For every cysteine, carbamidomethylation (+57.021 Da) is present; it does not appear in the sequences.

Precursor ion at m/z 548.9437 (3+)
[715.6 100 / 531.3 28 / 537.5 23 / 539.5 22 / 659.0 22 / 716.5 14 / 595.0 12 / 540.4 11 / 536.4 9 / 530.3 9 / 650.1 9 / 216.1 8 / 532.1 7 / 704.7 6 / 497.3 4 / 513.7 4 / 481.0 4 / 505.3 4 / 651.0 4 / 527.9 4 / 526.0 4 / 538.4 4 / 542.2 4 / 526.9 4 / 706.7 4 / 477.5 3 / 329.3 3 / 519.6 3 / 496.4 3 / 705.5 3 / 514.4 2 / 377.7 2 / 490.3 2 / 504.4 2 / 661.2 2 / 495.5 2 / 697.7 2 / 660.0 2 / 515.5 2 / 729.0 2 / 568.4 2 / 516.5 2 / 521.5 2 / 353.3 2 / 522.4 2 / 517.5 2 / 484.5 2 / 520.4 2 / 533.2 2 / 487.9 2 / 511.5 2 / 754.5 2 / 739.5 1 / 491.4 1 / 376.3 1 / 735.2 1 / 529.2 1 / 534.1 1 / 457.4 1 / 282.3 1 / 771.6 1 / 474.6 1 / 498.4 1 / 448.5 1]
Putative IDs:
#1 SQLQNNPSDDKLASK | 0.99
Modified residues: none; Molecular formula: C67H113N21O27; Theoretical neutral mass: 1643.8115 Da; Precursor error: -1.3 ppm; Intensity explained: 40%; Cleavages seen: 4 of 14
Peak annotations: b2 = 216.1 | b3 = 329.3 | y9^2 = 481.0 | y11^2 = 595.0 | y12-H2O^2 or y12-NH3^2 = 650.1 | y12^2 = 659.0 | y13^2 = 715.6

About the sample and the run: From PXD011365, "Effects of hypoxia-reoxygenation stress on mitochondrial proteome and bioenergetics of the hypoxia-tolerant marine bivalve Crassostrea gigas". The sample was sourced from Magallana gigas. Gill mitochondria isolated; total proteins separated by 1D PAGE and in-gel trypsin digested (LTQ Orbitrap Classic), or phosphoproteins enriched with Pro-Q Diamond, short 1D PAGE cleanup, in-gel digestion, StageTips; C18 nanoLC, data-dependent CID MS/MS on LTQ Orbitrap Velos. Experimental condition: material: gill mitochondria; extract: phosphoprotein-enriched mitochondrial proteins. The proteins had been digested by trypsin. The fragment scans are low resolution (about ±0.5 m/z).